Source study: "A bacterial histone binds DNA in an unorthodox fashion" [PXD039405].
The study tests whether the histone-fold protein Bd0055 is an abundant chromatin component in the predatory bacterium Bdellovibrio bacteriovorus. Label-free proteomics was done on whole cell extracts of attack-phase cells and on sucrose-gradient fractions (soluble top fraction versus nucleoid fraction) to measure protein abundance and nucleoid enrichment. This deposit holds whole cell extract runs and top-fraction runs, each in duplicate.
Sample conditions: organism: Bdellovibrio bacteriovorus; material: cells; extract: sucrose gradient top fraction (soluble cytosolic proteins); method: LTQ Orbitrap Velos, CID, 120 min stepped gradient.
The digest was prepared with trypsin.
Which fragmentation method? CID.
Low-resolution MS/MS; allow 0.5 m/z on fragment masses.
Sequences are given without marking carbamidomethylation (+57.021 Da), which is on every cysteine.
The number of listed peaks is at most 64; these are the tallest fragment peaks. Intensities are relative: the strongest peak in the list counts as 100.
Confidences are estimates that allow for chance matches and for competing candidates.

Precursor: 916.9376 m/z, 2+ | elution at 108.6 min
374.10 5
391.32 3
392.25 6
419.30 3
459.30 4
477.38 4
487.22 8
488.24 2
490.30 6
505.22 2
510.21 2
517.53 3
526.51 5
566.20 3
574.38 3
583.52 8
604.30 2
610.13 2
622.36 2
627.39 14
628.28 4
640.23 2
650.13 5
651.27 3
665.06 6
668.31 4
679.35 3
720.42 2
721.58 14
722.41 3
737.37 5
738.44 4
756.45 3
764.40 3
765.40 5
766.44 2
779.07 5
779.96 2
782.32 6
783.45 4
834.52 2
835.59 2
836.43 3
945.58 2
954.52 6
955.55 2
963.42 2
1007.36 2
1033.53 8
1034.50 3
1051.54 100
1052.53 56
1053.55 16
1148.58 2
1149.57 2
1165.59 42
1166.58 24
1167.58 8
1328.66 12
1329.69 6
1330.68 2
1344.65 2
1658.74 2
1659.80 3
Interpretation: EFDLYNPTPEHAMLR
Confidence in the match: 99%
Also possible: none
Formula: C82H121N21O25S | Bond coverage: 11 of 14 | Observed mass: 1831.861 Da
What each peak is: {"y3": 419.30, "y4": 490.30, "y5": 627.39, "y6": 756.45, "y8": 954.52, "y9": 1051.54, "y10": 1165.59, "y11": 1328.66, "y12++": 721.58, "y13++": 779.07, "b3": 392.25, "b4": 505.22, "b5": 668.31, "b6": 782.32, "b14": 1658.74, "y7-NH3": 836.43, "y9-H2O": 1033.53, "y10-NH3": 1148.58, "b3-H2O": 374.10, "b4-H2O": 487.22, "b6-H2O": 764.40, "b6-NH3": 765.40, "b8-NH3": 963.42, "a4": 477.38, "a5": 640.23, "y5 iso1": 628.28, "b6-NH3 iso1": 766.44, "b6 iso1": 783.45, "y8 iso1": 955.55, "y9 iso1": 1052.53, "y10-NH3 iso1": 1149.57, "y10 iso1": 1166.58, "y11 iso1": 1329.69, "b14 iso1": 1659.80}